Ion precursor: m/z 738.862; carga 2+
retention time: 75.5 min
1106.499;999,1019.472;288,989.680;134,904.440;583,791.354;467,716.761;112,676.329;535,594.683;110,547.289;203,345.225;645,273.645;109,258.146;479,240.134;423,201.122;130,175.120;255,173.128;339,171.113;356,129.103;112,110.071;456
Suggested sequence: LGSLSDLDESDLGR (99%)
Elemental formula: C60H101N17O26
Calculated mass: 1475.7104 Da
Backbone bonds with an ion: 10 of 13
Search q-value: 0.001
Source protein: Thermosome subunit 3 (cct3, Q9HHA2)
Taxon: Haloferax volcanii
Stretches of unproven order: L1-G2, S10-D11, L12-G13
Labelled peaks:
ion	m/z
y10	1106.499
y3	345.225
y8	904.440
y6	676.329
b3	258.146
y7	791.354
b3-H2O	240.134
b2	171.113
int(SL-CO)	173.128
y9	1019.472
y1	175.120
y5	547.289
int(SL)	201.122

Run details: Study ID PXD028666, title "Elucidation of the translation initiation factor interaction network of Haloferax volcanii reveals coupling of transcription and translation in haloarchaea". Organism(s): Haloferax volcanii. Sample conditions: material: cytoplasmic extract, nickel affinity eluate; extract: His6-tag co-affinity isolation, tryptic digest. The enzyme used for digestion was trypsin. Fragmentation by HCD; spectra measured on LTQ Orbitrap Velos.